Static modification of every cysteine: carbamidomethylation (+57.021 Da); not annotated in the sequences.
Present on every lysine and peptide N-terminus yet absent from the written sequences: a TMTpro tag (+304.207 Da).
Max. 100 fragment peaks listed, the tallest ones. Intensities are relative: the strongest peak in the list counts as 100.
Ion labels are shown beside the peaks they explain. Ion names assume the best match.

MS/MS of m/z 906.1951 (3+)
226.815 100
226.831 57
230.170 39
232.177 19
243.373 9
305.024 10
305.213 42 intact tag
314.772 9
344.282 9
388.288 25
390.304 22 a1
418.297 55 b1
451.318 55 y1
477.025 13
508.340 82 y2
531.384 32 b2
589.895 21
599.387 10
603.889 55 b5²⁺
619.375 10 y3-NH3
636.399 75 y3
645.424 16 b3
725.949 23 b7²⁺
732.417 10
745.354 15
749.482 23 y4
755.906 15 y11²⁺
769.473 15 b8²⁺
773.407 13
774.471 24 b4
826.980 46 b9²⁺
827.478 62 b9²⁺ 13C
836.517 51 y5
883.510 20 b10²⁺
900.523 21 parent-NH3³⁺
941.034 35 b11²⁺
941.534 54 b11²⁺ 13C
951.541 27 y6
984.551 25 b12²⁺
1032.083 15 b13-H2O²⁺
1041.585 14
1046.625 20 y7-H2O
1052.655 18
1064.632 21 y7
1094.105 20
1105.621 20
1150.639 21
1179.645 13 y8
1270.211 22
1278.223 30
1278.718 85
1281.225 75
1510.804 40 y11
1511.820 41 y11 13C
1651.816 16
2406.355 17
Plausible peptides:
1) LLNEKPFSDLDSIQGK, near certain, 99%
Bonds covered: 14 of 15 | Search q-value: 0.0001 | Precursor neutral mass: 2715.563 Da

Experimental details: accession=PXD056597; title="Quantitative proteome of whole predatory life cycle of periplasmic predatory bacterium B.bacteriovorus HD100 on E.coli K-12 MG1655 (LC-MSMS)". The specimen is from Bdellovibrio bacteriovorus HD100. Recorded for this sample: strain: HD100 and K-12 MG1655; material: cell pellet; genotype: wild type; medium: Ca/HEPES buffer. enzyme=trypsin. Data were collected on Orbitrap Fusion Lumos.